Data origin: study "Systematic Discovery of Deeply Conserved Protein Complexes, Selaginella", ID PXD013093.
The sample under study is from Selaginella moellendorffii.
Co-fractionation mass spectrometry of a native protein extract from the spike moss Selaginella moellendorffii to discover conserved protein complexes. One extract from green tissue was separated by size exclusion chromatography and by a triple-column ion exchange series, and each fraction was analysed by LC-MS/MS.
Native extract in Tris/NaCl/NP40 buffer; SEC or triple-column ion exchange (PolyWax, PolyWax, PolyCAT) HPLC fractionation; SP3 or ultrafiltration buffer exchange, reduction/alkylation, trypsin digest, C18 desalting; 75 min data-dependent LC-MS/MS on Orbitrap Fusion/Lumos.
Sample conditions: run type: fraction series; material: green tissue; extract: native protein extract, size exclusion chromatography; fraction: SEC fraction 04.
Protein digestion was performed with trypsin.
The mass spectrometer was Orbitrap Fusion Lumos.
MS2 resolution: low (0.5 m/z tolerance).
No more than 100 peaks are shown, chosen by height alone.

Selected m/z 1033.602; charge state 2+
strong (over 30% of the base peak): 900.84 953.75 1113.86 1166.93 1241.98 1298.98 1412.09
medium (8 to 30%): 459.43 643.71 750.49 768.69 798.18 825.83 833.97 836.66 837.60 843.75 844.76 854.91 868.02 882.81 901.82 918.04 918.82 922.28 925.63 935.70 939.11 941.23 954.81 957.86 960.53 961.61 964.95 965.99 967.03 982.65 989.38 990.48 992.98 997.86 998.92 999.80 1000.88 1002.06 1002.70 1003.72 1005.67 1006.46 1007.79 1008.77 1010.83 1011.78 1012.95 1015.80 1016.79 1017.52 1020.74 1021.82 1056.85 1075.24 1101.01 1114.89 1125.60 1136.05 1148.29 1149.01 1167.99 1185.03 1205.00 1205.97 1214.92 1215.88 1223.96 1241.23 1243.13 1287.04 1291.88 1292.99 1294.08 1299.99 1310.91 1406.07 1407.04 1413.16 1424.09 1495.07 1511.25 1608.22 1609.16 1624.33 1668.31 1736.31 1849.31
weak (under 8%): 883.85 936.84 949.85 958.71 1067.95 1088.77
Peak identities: y4 = 459.43, y6 +AI = 643.71, y8 +SL = 843.75, y9 +G = 900.84, y10 +V = 999.80, y11 +G = 1056.85, y12 +G = 1113.86, y13 +A = 1185.03, y14 +G = 1241.98, y15 +G = 1298.98, y16 +L = 1412.09, y17 +V = 1511.25, y18 +L = 1624.33, b8 = 768.69, b11 +GGA = 953.75, b12 +G = 1010.83, b13 +G = 1067.95, b14 +V = 1166.93, b15 +G = 1223.96, b16 +S = 1310.91, b17 +L = 1424.09, b18 +A = 1495.07, b19 +I = 1608.22, b20 +Q = 1736.31, b21 +L = 1849.31, b11-H2O = 935.70, b15-H2O = 1205.97, b16-H2O = 1292.99, b17-H2O = 1406.07, b9 or y8-H2O = 825.83, b10 or y9-H2O = 882.81, y8 iso1 = 844.76, y9 iso1 = 901.82, b11 iso1 = 954.81, y10 iso1 = 1000.88, b12 iso1 = 1011.78, y12 iso1 = 1114.89, b14 iso1 = 1167.99, y14 iso1 = 1243.13, b16-H2O iso1 = 1294.08, y15 iso1 = 1299.99, y16 iso1 = 1413.16, b19 iso1 = 1609.16
Suggested sequence: AGQSVLVLGGAGGVGSLAIQLAK
Est. probability: 0.99
Modified residues: none | Molecular formula: C91H160N26O28 | Theoretical neutral mass: 2065.1895 Da | Matched intensity: 61% | Bond coverage: 17 of 22 | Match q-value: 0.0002 | Observed mass: 2065.189 Da